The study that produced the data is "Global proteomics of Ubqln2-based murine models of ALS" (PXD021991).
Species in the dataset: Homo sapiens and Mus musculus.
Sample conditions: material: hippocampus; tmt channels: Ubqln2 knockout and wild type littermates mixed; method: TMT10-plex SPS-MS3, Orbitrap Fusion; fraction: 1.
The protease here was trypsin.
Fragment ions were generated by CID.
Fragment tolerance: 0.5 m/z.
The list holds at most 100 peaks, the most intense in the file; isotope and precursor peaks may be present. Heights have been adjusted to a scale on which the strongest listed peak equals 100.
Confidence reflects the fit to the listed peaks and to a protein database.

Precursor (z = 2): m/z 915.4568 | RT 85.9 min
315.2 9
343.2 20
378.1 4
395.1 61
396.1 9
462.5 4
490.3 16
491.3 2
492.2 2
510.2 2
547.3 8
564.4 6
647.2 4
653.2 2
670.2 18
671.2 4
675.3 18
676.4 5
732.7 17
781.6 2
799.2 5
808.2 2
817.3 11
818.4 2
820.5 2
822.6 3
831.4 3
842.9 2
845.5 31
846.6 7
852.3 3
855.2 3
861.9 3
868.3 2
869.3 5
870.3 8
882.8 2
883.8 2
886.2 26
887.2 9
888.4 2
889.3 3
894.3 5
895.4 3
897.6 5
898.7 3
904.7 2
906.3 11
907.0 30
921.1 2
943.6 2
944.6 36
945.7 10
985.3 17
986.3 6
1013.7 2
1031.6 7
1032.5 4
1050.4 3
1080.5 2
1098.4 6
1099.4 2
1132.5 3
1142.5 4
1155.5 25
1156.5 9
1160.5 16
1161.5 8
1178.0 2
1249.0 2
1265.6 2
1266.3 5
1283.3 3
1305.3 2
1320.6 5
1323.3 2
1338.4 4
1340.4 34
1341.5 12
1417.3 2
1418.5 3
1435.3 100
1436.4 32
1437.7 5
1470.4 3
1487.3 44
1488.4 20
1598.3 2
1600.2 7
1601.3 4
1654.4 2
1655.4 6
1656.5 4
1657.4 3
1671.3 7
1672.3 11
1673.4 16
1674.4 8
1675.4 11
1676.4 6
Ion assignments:
315.2	a1
343.2	b1
378.1	y3-NH3
395.1	y3
396.1	y3 iso1
490.3	b2
491.3	b2 iso1
492.2	y4-H2O
510.2	y4
547.3	b3
647.2	a4
670.2	y5
671.2	y5 iso1
675.3	b4
676.4	b4 iso1
799.2	y6
817.3	a6
845.5	b6
846.6	b6 iso1
868.3	y7-H2O
869.3	y7-NH3
886.2	y7
887.2	y7 iso1
906.3	precursor-H2O^2+
944.6	b7
945.7	b7 iso1
985.3	y8
986.3	y8 iso1
1031.6	b8
1032.5	b8 iso1
1080.5	y9-H2O
1098.4	y9
1099.4	y9 iso1
1142.5	b9-H2O
1155.5	y10
1156.5	y10 iso1
1160.5	b9
1161.5	b9 iso1
1320.6	b10
1340.4	y12
1341.5	y12 iso1
1418.5	b11-NH3
1435.3	b11
1436.4	b11 iso1
1487.3	y13
1488.4	y13 iso1
Top candidate: [TMT6plex]-LFGQGLVSEC[Carbamidomethyl]DYGR (prob. 0.99)
Mods: a TMT 6/10/11-plex tag on the N-terminus and carbamidomethylation on C10
Mass error: +0.5 ppm
Share of listed intensity explained: 74%
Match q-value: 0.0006
Species: Mus musculus
Observed mass: 1828.899 Da
Order not shown by the fragments: Y12-R14